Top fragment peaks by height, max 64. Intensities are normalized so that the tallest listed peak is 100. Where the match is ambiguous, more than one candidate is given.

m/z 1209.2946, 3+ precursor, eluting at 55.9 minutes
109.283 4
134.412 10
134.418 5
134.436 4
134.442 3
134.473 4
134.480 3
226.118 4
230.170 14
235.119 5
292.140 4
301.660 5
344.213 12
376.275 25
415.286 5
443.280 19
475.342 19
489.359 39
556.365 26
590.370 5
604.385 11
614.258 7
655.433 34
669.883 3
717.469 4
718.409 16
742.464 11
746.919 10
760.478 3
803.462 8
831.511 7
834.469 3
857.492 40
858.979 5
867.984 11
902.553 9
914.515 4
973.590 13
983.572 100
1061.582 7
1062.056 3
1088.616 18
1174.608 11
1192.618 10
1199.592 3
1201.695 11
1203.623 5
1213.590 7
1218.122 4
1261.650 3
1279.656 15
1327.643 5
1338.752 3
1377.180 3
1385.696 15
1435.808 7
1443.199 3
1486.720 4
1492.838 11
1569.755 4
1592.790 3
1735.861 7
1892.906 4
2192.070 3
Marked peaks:
376.28,y1 +K[TMT6plex]
489.36,y2 +L
604.39,y3 +D
717.47,y4 +I
831.51,y5 +N
902.55,y6 +A
973.59,y7 +A
1088.62,y8 +D
1201.70,y9 +I
1338.75,y10 +H
669.88,y10++
1435.81,y11 +P
718.41,y11++
1492.84,y12 +G
746.92,y12++
803.46,y13++ +L
867.98,y14++ +E
1062.06,y17++ +C[Carbamidomethyl]LD
1174.61,y19++ +PQ
1218.12,y20++ +S
1385.70,y23++ +GFM
344.21,b1 +[TMT6plex]-N
443.28,b2 +V
556.37,b3 +L
655.43,b4 +V
742.46,b5 +S
858.98,y14-H2O++
1377.18,y23-NH3++
1261.65,b10-NH3
415.29,a2
1203.62,parent-NH3+++
226.12,int(PQ)
235.12,int(PH)
292.14,int(GPH)
614.26,int(PQC[Carbamidomethyl]LD)
230.17,intact tag
Sequences that fit:
1) [TMT6plex]-NVLVSNGFMSPQC[Carbamidomethyl]LDELGPHIDAANIDLK[TMT6plex]	99%
Modified residues: a TMT 6/10/11-plex tag on the N-terminus, carbamidomethylation on C13 and a TMT 6/10/11-plex tag on K29
Calculated monoisotopic mass: 3624.8686 Da
Error: -1.8 ppm
Matched intensity: 58%
Protein: AmmeMemoRadiSam system radical SAM enzyme (amrS, A0A6P1ZC42)
Observed mass: 3624.862 Da

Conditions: Biological source: Oceanidesulfovibrio marinus. The sample: run type: fraction series; strain: CS1; material: cells. Digest: trypsin. Instrument: Q Exactive Plus, HCD.